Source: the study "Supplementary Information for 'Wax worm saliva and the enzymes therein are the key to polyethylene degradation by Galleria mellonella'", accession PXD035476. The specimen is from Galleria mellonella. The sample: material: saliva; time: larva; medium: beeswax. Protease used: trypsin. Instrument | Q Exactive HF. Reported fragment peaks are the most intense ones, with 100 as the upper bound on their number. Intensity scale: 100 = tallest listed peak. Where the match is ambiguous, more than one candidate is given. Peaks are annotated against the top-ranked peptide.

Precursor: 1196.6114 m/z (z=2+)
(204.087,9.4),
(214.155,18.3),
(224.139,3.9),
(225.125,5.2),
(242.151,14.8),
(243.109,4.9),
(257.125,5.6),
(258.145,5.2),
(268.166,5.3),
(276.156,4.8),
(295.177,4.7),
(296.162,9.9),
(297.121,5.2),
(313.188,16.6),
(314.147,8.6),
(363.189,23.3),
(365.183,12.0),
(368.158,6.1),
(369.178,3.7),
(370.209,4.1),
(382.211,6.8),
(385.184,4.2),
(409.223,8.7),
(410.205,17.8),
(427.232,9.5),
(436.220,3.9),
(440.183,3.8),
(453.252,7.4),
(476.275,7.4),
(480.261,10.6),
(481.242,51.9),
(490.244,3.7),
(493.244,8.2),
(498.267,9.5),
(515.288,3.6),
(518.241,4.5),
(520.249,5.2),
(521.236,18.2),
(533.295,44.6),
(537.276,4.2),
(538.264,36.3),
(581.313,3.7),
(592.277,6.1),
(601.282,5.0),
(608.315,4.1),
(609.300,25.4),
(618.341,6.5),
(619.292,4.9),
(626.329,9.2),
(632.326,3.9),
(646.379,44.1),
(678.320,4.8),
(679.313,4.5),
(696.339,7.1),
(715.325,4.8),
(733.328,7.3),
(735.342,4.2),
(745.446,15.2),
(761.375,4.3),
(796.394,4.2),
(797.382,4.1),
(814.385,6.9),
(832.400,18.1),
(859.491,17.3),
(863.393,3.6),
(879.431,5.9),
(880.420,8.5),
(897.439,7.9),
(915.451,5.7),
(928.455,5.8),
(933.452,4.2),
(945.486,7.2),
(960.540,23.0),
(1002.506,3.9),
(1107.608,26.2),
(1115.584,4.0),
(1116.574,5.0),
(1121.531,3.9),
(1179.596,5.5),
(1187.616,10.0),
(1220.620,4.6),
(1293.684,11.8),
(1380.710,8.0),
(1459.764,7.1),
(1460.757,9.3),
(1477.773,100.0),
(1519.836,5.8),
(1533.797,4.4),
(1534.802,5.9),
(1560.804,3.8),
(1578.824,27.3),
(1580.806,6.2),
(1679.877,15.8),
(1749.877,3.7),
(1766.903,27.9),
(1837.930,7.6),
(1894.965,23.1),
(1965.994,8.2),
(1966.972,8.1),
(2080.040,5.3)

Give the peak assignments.
a2 at 214.155, b2-H2O at 224.139, b2-NH3 at 225.125, b2 at 242.151, internal NAG at 243.109, internal ANA at 257.125, y2-H2O at 258.145, y2 at 276.156, b3-H2O at 295.177, b3-NH3 at 296.162, b3 at 313.188, internal ANAG at 314.147, y3 at 363.189, internal LANA at 370.209, b4-H2O at 409.223, b4-NH3 at 410.205, b4 at 427.232, y4 at 476.275, b5-H2O at 480.261, b5-NH3 at 481.242, b5 at 498.267, y5-H2O at 515.288, internal PSWF at 518.241, y5 at 533.295, b6-H2O at 537.276, b6-NH3 at 538.264, b7-H2O at 608.315, b7-NH3 at 609.300, internal PSWFT at 619.292, b7 at 626.329, y6 at 646.379, b8-NH3 at 696.339, internal PSWFTN at 733.328, y7 at 745.446, b9-H2O at 796.394, b9-NH3 at 797.382, y8 at 859.491, b10-H2O at 897.439, b10 at 915.451, y9 at 960.540, y10 at 1107.608, prec-H2O^2 at 1187.616, y11 at 1293.684, y12 at 1380.710, y13-H2O at 1459.764, y13-NH3 at 1460.757, y13 at 1477.773, y14-H2O at 1560.804, y14 at 1578.824, y15 at 1679.877, y16-NH3 at 1749.877, y16 at 1766.903, y17 at 1837.930, y18 at 1894.965, y19 at 1965.994, y20 at 2080.040

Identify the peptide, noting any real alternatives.
1) QLANAGASTTPSWFTNVLGLSEK (very strong)

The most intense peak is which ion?
Peak at m/z 1477.773, assigned y13: the last 13 residues (PSWFTNVLGLSEK), charge 1+.

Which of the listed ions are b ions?
b2, b3, b4, b5, b7 and b10.

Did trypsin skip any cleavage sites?
No.